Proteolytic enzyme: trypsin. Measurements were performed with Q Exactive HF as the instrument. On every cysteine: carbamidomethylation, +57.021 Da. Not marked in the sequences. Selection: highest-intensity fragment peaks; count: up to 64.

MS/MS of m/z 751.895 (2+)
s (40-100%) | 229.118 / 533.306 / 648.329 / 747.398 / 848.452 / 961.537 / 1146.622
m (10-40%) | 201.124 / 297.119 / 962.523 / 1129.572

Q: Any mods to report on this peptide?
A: Nope.

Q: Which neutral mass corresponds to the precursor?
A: 1501.775 Da; that is (m/z − 1.00728) times 2.

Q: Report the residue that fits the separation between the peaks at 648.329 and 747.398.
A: Observed 99.069, residue mass 99.068, matched to valine (V).

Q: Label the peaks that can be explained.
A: 533.306 -> y5, 648.329 -> y6, 747.398 -> y7, 848.452 -> y8, 961.537 -> y9, 1146.622 -> y11, 229.118 -> b2, 1129.572 -> y11-NH3, 201.124 -> a2

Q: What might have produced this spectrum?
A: VEQGQLTVDGSLTR (0.99)

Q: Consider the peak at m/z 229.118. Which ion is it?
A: The ion observed at m/z 229.118 is b2. It represents the first 2 residues (VE), charge 1+.